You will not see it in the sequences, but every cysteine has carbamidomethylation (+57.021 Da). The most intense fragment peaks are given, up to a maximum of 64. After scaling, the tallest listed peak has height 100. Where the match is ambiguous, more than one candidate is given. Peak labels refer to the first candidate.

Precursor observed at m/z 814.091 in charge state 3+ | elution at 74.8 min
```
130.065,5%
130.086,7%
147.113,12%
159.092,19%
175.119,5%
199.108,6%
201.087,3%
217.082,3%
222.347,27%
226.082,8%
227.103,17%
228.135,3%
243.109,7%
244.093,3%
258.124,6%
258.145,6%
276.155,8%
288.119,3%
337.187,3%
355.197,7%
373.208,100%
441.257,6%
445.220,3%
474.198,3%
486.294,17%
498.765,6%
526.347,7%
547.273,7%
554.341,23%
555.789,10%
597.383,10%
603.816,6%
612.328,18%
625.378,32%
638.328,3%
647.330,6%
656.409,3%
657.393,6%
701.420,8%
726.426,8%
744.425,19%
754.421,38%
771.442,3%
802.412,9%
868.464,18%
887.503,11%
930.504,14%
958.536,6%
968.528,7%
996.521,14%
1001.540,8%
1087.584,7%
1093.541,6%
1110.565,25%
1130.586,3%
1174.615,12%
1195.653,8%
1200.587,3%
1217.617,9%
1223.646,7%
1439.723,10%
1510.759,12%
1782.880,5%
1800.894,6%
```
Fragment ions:
147.113,y1 +K
276.155,y2 +E
373.208,y3 +P
486.294,y4 +I
657.393,y5 +K[Carbamyl]
744.425,y6 +S
930.504,y7 +W
1001.540,y8 +A
1130.586,y9 +E
1217.617,y10 +S
441.257,b5
554.341,b6 +L
625.378,b7 +A
754.421,b8 +E
868.464,b9 +N
996.521,b10 +Q
498.765,b10(2+)
1110.565,b11 +N
555.789,b11(2+)
1223.646,b12 +L
612.328,b12(2+)
1439.723,b14 +SE
1510.759,b15 +A
130.086,y1-NH3
258.145,y2-H2O
355.197,y3-H2O
1200.587,y10-NH3
1093.541,b11-NH3
547.273,b11-NH3(2+)
603.816,b12-NH3(2+)
647.330,b13-NH3(2+)
526.347,a6
597.383,a7
726.426,a8
968.528,a10
1195.653,a12
199.108,int PE-CO
201.087,int AE
217.082,int SE
226.082,int EN-H2O
227.103,int PE
228.135,int NL
243.109,int NQ
244.093,int EN
258.124,int AW
288.119,int SEA
445.220,int WSK[Carbamyl]
474.198,int SEAW
159.092,immonium W
Sequence: RVGAGLAENQNLSEAWSK[Carbamyl]IPEK (confidence 0.90)
Mods: carbamylation on K18 | Formula: C105H170N32O35 | Theoretical neutral mass: 2439.2506 Da | Explained intensity: 84% | Cleavages seen: 17 of 21 | Source protein: Photosystem II CP47 reaction center protein (psbB, A0A1D8DAV3)

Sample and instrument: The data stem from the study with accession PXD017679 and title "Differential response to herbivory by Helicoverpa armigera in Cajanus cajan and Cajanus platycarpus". Source species: Cajanus cajan. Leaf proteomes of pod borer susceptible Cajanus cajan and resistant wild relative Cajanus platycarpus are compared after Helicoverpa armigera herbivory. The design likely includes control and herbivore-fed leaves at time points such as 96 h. Experimental condition: material: leaf. The digesting enzyme was trypsin. MS/MS acquired on Q Exactive HF.